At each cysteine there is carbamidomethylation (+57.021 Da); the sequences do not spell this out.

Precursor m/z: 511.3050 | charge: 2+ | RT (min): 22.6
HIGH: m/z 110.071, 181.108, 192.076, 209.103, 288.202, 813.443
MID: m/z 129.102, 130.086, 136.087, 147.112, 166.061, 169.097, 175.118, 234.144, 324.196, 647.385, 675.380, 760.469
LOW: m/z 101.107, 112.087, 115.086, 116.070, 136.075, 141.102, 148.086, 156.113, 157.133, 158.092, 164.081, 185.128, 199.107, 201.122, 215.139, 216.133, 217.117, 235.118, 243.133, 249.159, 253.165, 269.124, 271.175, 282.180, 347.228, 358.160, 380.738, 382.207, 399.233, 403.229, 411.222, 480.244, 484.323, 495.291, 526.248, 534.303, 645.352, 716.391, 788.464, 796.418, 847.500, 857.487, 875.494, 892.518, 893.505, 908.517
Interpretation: LERLYLSK, probability 99%
Modifications: none | Formula: C47H80N12O13 | Mass error: -1.3 ppm | Intensity explained: 28% | Observed mass: 1020.595 Da | Order not fixed by the main ion series: L4-Y5
Peaks accounted for: 147.112: y1, 234.144: y2, 347.228: y3, 908.517: y7, 243.133: b2, 399.233: b3, 675.380: b5, 788.464: b6, 875.494: b7, 129.102: y1-H2O, 130.086: y1-NH3, 216.133: y2-H2O, 217.117: y2-NH3, 382.207: b3-NH3, 495.291: b4-NH3, 857.487: b7-H2O, 215.139: a2, 647.385: a5, 760.469: a6, 847.500: a7, 101.107: immonium K, 112.087: immonium R-NH3, 136.075: immonium Y
Probable co-eluting peptide: AHPALEDLR (2+, m/z 511.27): 175.118: y1, 209.103: b2, 288.202: y2, 403.229: y3, 645.352: y5, 716.391: y6, 813.443: y7

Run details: The sample was prepared from Equus caballus. Sample conditions: material: synovial fluid; extract: ProteoMiner depleted. Enzymatic digestion was performed using trypsin. Instrument: Q Exactive.